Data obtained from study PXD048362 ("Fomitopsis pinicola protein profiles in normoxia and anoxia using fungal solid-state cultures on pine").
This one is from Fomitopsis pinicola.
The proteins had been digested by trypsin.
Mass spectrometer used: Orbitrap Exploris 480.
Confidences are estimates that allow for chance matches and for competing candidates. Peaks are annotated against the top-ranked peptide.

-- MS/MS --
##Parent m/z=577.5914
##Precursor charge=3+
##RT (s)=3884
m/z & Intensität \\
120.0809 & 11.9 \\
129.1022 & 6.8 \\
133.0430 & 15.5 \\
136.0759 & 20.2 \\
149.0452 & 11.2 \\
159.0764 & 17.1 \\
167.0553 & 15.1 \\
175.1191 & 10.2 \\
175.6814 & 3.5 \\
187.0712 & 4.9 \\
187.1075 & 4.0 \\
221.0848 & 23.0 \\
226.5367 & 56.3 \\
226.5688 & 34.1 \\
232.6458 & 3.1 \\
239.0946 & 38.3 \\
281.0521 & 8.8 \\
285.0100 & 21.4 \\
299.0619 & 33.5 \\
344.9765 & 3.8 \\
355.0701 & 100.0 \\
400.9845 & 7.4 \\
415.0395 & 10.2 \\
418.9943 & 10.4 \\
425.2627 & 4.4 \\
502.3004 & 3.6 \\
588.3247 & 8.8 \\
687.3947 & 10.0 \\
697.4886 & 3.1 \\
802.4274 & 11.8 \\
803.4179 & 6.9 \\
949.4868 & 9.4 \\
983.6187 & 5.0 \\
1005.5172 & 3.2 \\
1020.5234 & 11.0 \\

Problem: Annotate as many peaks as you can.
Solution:
y1 +R: 175.12
y3 +LH: 425.26
y4 +Y: 588.32
y5 +V: 687.39
y6 +D: 802.43
y7 +F: 949.49
y8 +A: 1020.52
b2 +DA: 187.07
a2: 159.08
imm(F): 120.08
imm(C(cam)): 133.04
imm(Y): 136.08

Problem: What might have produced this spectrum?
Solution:
1. DAC[Carbamidomethyl]GSGYAFDVYLHR 99%

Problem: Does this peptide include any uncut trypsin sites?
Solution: No missed cleavages.

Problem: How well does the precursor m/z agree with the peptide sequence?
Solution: Since the calculated m/z is 577.5912, the error works out to +0.3 ppm.

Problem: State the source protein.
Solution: NADH dehydrogenase [ubiquinone] flavoprotein 1, mitochondrial (FOMPIDRAFT_1026132, S8DMC4, Fomitopsis schrenkii), residues 190 to 204.